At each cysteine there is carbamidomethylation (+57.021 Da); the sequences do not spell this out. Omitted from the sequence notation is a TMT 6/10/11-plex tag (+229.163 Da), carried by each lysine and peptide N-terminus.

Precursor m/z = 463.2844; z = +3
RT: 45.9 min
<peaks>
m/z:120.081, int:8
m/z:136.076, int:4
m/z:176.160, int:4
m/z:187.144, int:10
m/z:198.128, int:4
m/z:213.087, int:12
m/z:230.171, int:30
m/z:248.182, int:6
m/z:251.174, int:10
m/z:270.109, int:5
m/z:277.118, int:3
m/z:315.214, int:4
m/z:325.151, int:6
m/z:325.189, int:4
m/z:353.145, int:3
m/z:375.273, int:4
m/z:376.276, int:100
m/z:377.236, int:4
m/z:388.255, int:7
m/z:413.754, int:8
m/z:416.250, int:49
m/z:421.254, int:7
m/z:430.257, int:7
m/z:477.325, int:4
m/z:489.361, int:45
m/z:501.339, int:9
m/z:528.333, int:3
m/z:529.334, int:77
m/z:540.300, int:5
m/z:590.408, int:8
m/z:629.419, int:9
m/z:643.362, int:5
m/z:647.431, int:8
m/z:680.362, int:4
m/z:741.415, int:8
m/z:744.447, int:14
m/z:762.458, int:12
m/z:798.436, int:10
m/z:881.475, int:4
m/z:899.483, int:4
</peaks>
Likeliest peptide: WLPN[+0.9840]GTLK [very high]
Mods: deamidation on N4; Mass error: +2.7 ppm; Matched intensity: 81%; Bonds covered: 7 of 7; Observed mass: 1386.831 Da
Assignments:
y1: 376.276
y2: 489.361
y3: 590.408
y4: 647.431
y5: 762.458
y6^2+: 430.257
b1: 416.250
b2: 529.334
b4: 741.415
b5: 798.436
b6: 899.483
y4-H2O: 629.419
y4-H2O^2+: 315.214
y5-H2O: 744.447
y6-H2O^2+: 421.254
b6-H2O: 881.475
a1: 388.255
a2: 501.339
int(PN[+0.9840]): 213.087
int(PN[+0.9840]G): 270.109
cleaved tag: 230.171

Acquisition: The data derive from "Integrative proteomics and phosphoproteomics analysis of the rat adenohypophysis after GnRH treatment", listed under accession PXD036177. The biological material was derived from Rattus norvegicus. The sample: material: adenohypophysis; multiplexed conditions: negative control and GnRH (gonadorelin) treated. Proteins were digested with trypsin. Recorded with HCD fragmentation (instrument: Q Exactive HF).